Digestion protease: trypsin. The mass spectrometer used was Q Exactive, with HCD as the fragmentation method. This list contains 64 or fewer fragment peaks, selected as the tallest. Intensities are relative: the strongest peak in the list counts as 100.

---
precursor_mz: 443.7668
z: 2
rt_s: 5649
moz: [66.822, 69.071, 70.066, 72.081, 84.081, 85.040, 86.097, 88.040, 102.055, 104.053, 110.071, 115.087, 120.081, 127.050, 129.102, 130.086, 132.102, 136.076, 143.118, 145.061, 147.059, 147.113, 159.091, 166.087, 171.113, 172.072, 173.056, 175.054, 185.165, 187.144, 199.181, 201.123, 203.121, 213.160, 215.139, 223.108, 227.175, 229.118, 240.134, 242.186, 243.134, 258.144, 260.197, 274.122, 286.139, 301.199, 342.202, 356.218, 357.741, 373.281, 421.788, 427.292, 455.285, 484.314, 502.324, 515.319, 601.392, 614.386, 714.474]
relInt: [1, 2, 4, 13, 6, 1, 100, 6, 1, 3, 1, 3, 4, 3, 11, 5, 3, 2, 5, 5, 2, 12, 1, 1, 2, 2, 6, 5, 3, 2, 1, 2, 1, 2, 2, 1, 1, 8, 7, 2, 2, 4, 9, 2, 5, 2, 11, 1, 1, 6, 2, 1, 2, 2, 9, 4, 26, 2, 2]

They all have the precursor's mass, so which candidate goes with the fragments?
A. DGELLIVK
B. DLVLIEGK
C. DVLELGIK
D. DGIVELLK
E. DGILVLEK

(D)
Totals of matched b and y ions: 4 for A, 2 for B, 2 for C, 10 for D and 7 for E.

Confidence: high
Fragment matches:
imm V: 72.08
imm K-NH3: 84.08
imm L/I: 86.10
a1: 88.04
imm E: 102.06
y1-H2O: 129.10
y1-NH3: 130.09
internal GI-CO: 143.12
a2: 145.06
y1: 147.11
internal GI: 171.11
b2: 173.06
internal IV-CO: 185.17
internal LL-CO: 199.18
internal VE-CO: 201.12
internal IV: 213.16
internal EL-CO: 215.14
internal LL: 227.18
internal VE: 229.12
y2-H2O: 242.19
internal EL: 243.13
a3: 258.14
y2: 260.20
b3: 286.14
y5++: 301.20
internal IVE: 342.20
internal ELL: 356.22
y6++: 357.74
y3: 373.28
internal IVEL: 455.29
y4-H2O: 484.31
y4: 502.32
y5: 601.39
y6: 714.47